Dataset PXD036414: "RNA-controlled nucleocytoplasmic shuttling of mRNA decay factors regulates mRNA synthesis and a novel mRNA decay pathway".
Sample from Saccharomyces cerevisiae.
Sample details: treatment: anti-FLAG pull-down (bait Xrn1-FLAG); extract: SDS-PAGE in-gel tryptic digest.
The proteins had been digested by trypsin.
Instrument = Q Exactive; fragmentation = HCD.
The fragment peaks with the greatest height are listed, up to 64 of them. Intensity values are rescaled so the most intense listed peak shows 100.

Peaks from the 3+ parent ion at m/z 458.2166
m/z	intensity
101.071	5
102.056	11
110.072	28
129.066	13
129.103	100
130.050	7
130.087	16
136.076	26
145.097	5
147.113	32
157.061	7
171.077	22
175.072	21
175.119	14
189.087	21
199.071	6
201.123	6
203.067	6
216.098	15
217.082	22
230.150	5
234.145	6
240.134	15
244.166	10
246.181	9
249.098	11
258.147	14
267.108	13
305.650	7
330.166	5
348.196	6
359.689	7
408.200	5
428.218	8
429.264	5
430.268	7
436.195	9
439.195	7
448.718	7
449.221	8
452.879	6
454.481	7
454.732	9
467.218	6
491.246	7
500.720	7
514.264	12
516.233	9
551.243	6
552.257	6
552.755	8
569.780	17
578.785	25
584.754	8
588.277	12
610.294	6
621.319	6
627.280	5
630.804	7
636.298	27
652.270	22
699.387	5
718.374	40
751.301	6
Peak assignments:
| m/z | ion |
|---|---|
| 147.113 | y1 |
| 234.145 | y2 |
| 621.319 | y6 |
| 718.374 | y7 |
| 359.689 | y7++ |
| 428.218 | y8++ |
| 514.264 | y10++ |
| 578.785 | y11++ |
| 636.298 | y12++ |
| 217.082 | b2 |
| 129.103 | y1-H2O |
| 130.087 | y1-NH3 |
| 454.732 | y9-H2O++ |
| 569.780 | y11-H2O++ |
| 199.071 | b2-H2O |
| 189.087 | a2 |
| 439.195 | ETAH internal |
| 101.071 | imm Q |
| 102.056 | imm E |
| 110.072 | imm H |
Interpretation: TDETAHPTQSASK (0.99)
Chemical formula: C55H89N17O24; Monoisotopic mass: 1371.6266 Da; Error: +1.0 ppm; Matched intensity: 49%; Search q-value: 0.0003; Protein's organism: Saccharomyces cerevisiae